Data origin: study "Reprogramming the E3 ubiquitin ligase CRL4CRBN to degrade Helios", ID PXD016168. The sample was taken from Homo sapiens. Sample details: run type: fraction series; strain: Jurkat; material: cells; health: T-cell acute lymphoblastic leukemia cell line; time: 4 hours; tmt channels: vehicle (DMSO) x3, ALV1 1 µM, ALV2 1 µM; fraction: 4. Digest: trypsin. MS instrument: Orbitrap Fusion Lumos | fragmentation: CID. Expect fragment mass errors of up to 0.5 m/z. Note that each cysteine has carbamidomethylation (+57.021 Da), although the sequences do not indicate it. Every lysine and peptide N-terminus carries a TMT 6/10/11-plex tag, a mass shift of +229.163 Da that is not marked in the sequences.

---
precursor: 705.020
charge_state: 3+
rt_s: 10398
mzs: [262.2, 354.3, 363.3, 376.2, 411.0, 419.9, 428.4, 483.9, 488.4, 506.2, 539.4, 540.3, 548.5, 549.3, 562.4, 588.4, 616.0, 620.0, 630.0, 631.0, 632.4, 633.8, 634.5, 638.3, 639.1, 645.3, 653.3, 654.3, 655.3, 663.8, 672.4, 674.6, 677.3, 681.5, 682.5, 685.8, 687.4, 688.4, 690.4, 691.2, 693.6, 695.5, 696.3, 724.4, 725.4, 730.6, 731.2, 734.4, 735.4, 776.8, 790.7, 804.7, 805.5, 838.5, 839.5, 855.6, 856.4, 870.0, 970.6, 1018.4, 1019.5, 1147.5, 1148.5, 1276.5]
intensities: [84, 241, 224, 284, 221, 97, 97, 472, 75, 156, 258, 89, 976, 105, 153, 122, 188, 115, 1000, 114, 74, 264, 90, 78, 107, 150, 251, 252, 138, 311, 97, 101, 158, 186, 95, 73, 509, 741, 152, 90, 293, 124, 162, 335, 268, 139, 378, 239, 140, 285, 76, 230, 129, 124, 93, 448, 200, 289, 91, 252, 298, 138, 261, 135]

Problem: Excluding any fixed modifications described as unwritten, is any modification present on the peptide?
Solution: No reportable modification.

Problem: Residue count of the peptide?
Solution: Peptide length = 16 residues.

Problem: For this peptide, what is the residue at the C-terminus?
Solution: R (arginine).

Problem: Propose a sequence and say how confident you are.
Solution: {"DGHVSLQEYMAFMISR": 0.99}

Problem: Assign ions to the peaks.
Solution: 262.2 -> y2; 363.3 -> b5++; 419.9 -> b6++; 428.4 -> y7++; 483.9 -> b7++; 488.4 -> y4-H2O; 506.2 -> y4; 539.4 -> b3 or b8-H2O++; 548.5 -> b8++; 630.0 -> b9++; 653.3 -> y5; 685.8 -> y11-H2O++; 695.5 -> b10++; 724.4 -> y6; 731.2 -> b11++; 804.7 -> b12++; 838.5 -> b6; 855.6 -> y7; 870.0 -> b13++; 1018.4 -> y8; 1147.5 -> y9

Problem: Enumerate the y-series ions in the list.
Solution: y2, y4, y5, y6, y7, y8 and y9.

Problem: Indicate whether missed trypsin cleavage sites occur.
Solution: There are none.

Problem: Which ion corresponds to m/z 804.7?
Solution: The identity of the m/z 804.7 peak is b12++: the first 12 residues (DGHVSLQEYMAF), charge 2+.